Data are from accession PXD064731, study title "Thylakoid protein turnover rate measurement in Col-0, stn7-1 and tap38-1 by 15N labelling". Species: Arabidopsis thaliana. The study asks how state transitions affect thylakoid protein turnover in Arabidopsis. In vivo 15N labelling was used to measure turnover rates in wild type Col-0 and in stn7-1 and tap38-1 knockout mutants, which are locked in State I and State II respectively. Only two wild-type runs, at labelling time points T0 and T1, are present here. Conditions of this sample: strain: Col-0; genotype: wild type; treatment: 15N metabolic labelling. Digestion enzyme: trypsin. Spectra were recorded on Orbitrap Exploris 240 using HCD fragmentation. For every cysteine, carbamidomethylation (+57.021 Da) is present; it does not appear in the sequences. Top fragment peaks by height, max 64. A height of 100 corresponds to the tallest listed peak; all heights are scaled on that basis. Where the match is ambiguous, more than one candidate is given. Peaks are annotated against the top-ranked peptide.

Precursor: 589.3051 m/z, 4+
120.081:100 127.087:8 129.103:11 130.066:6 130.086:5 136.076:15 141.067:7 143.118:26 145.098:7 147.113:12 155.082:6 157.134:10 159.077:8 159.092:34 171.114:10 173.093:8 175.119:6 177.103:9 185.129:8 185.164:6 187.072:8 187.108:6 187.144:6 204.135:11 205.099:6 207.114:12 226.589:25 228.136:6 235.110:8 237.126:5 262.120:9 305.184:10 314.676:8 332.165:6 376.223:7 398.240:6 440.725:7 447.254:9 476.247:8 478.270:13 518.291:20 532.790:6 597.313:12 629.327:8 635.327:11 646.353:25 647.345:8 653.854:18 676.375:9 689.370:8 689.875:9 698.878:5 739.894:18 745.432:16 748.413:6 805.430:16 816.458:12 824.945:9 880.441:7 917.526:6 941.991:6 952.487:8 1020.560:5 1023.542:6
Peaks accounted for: y1 = 147.113, y4 = 478.270, y8 = 880.441, y8(2+) = 440.725, y9(2+) = 476.247, y10(2+) = 532.790, y11(2+) = 597.313, y12(2+) = 653.854, y13(2+) = 689.370, y14(2+) = 739.894, y16(2+) = 824.945, y18(2+) = 941.991, b2 = 187.072, y1-H2O = 129.103, y1-NH3 = 130.086, a2 = 159.077, immonium F = 120.081, immonium W = 159.092, y13(2+)+i = 689.875
Candidate peptides:
1) ADVWSFGITALELAHGHAPFSK - 99%
PTMs: none
Precursor error: +2.5 ppm
Cleavages seen: 12 of 21
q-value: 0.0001
Precursor neutral mass: 2353.191 Da
Further peaks fit a co-eluting peptide: LAM[Oxidation]VGFLGFAVQAAATGK, 3+, precursor 589.99. Ions: b2 = 185.129, y2 = 204.135, y3 = 305.184, b3 = 332.165, y4 = 376.223, b6 = 635.327, y7 = 646.353, b7 = 748.413, b8 = 805.430, y9 = 816.458, b10 = 1023.542